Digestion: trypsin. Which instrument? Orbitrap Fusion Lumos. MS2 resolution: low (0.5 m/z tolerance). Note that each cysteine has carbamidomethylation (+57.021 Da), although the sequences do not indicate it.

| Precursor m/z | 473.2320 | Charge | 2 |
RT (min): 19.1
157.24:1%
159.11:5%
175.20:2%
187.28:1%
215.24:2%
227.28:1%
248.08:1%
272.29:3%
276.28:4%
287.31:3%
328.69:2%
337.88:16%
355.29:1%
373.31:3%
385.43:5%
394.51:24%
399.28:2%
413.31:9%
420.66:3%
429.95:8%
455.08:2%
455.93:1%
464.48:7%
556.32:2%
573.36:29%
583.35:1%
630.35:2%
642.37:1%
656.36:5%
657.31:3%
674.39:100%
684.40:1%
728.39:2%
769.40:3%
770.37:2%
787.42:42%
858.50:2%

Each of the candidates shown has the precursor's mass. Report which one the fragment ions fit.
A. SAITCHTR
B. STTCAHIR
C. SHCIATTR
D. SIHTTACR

Candidate A.

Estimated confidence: high
Fragment assignments: 159.11 (b2), 175.20 (y1), 272.29 (b3), 276.28 (y2), 287.31 (y4++), 337.88 (y5++), 355.29 (b4-H2O), 373.31 (b4), 385.43 (y6-H2O++), 394.51 (y6++), 413.31 (y3), 429.95 (y7++), 464.48 (precursor-H2O++), 573.36 (y4), 656.36 (y5-H2O), 674.39 (y5), 769.40 (y6-H2O), 787.42 (y6), 858.50 (y7)